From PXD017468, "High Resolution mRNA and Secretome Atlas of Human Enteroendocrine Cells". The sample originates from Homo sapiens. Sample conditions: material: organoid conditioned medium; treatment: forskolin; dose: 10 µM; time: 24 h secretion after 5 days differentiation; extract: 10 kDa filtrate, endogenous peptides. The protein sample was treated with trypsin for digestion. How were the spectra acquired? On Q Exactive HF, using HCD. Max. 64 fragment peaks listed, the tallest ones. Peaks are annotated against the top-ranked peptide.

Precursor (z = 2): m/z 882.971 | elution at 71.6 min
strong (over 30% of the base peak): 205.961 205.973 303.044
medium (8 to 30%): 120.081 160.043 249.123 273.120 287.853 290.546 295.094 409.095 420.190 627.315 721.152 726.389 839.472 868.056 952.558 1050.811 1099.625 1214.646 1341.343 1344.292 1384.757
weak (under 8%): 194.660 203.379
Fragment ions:
* 627.32 = b6
* 726.39 = b7 +V
* 839.47 = b8 +L
* 952.56 = b9 +I
* 1099.63 = b10 +F
* 1214.65 = b11 +D
* 1384.76 = b13 +LG
* 249.12 = y2-H2O
* 420.19 = y5-H2O
* 273.12 = GGGT internal
* 120.08 = imm(F)
Best candidate: VGAERNVLIFDLGGGTF [0.90]
Calculated mass: 1763.9206 Da; Cleavages seen: 7 of 16; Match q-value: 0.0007; Organism: Homo sapiens; Measured neutral mass: 1763.927 Da